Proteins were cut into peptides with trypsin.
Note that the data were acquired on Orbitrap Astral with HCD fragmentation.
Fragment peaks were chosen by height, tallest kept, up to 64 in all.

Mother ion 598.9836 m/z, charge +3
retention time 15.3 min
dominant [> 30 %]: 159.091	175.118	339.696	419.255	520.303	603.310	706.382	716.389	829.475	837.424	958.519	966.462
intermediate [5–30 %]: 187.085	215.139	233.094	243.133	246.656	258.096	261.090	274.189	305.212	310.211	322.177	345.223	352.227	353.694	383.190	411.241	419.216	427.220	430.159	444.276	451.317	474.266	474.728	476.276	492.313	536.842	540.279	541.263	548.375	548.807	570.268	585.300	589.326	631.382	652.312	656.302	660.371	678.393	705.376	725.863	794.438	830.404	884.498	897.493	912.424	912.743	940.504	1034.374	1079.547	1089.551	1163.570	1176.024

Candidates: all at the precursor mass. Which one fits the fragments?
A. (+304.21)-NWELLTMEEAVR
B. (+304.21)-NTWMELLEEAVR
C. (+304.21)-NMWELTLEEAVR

(+304.21)-NTWMELLEEAVR, candidate B. Tally of matched b and y ions: 6 for A, 15 for B and 8 for C.

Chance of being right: 0.99
Fragment assignments:
520.30,b_2
159.09,Imm-W
716.39,y_6
603.31,y_5
829.48,y_7
175.12,y_1
706.38,b_3
958.52,y_8
966.46,b_5
419.26,b_1
837.42,b_4
345.22,y_3
585.30,y_5-H2O
243.13,int EL
474.27,y_4
940.50,y_8-H2O
215.14,int EL-CO
678.39,a_3
261.09,int ME
305.21,intact tag
233.09,int ME-CO
492.31,a_2
274.19,y_2
1079.55,b_6
1089.55,y_9